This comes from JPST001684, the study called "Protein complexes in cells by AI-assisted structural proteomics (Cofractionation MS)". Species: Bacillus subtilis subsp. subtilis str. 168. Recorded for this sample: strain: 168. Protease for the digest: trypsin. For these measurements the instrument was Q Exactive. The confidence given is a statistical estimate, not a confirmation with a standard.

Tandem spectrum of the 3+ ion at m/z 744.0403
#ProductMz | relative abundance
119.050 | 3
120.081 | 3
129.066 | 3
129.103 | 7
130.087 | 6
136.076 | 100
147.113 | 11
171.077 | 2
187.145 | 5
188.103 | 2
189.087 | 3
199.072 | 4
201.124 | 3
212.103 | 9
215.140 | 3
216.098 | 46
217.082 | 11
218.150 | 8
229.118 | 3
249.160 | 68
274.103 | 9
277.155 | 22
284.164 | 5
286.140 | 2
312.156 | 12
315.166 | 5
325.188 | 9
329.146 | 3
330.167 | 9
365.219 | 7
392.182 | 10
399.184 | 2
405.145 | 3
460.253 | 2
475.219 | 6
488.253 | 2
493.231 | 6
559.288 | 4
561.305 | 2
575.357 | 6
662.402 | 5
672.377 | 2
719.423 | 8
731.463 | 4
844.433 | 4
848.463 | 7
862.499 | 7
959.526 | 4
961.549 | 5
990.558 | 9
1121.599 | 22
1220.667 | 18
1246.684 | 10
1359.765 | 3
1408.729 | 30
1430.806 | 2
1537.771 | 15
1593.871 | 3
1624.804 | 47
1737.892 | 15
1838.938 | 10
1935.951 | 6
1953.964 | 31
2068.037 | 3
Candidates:
1) YLDTLSEGMVMQMRPIFAK 0.99
Intensity explained: 78%; Backbone bonds with an ion: 15 of 18; Taxon: Bacillus subtilis; Measured neutral mass: 2229.099 Da; Residues the ladder does not order: Y1-L2, G8-M9, P15-I16
Annotation:
y1 147.113
y2 218.150
y3 365.219
y5 575.357
y6 731.463
y7 862.499
y8 990.558
y9 1121.599
y9^2 561.305
y10 1220.667
y12 1408.729
y13 1537.771
y14 1624.804
y15 1737.892
y16 1838.938
y17 1953.964
b2 277.155
b3 392.182
b4 493.231
y1-18 129.103
y1-17 130.087
y2-17 201.124
y17-18 1935.951
b4-18 475.219
a2 249.160
int(TL-28) 187.145
int(DT-28) 189.087
int(DT-18) 199.072
int(TL) 215.140
int(DT) 217.082
int(LD) 229.118
int(SEG) 274.103
int(LDT-18) 312.156
int(LDT) 330.167
int(SEGM) 405.145
immonium F 120.081
immonium Y 136.076